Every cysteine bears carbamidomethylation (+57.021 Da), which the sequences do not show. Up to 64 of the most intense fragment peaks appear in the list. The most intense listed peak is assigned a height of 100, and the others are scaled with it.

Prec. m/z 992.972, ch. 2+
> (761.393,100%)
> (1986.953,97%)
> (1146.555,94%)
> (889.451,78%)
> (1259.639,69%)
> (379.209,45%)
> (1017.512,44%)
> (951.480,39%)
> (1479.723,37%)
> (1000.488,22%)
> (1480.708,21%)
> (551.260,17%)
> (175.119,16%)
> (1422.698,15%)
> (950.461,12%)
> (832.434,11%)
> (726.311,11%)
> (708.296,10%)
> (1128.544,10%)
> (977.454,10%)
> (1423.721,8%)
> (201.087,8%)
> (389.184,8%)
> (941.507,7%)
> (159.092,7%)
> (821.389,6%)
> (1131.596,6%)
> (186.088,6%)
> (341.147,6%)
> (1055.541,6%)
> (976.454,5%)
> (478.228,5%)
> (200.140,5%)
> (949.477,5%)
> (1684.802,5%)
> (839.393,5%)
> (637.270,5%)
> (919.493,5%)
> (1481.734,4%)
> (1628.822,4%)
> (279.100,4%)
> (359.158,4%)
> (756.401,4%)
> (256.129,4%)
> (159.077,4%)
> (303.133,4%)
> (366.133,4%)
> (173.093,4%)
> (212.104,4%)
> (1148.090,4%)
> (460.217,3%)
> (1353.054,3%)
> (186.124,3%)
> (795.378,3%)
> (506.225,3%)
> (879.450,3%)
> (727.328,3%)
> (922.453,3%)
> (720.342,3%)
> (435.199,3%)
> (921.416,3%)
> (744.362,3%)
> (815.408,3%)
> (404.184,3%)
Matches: {"AETGFGYIEQGAPLGN[Deamidated]GFR": "98%"}
Modifications: deamidation on N16
Molecular formula: C89H129N23O29
Backbone bonds with an ion: 13 of 18
Precursor neutral mass: 1983.929 Da
Order not shown by the fragments: A1-E2, T3-G4, P13-L14, G15-N16, G17-F18
Peak annotations: 159.077 -> internal TG, 173.093 -> a2, 175.119 -> y1, 186.088 -> internal QG, 201.087 -> b2, 341.147 -> b4-H2O, 359.158 -> b4, 379.209 -> y3, 478.228 -> a5, 506.225 -> b5, 551.260 -> y5, 708.296 -> b7-H2O, 726.311 -> b7, 744.362 -> y7-NH3, 761.393 -> y7, 815.408 -> y8-NH3, 821.389 -> b8-H2O, 832.434 -> y8, 839.393 -> b8, 889.451 -> y9, 1000.488 -> y10-NH3, 1017.512 -> y10, 1128.544 -> y11-H2O, 1146.555 -> y11, 1259.639 -> y12, 1422.698 -> y13, 1423.721 -> y13 isotope, 1479.723 -> y14, 1480.708 -> y14 isotope, 1481.734 -> y14 2nd isotope

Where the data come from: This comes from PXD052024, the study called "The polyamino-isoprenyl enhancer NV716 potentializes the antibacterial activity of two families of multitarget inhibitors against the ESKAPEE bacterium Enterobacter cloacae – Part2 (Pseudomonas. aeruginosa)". Derived from Pseudomonas aeruginosa BWHPSA046. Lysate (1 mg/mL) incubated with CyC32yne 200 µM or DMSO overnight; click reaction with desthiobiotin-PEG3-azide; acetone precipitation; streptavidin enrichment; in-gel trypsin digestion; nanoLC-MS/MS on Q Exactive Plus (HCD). Sample details: strain: PAO1; material: total cell lysate; extract: streptavidin enrichment of desthiobiotin-clicked proteins. Proteins were subjected to digestion with trypsin. Spectrometer: Q Exactive Plus. These are deconvoluted peaks, so an ion of higher charge, the precursor included, can appear at its 1+ m/z.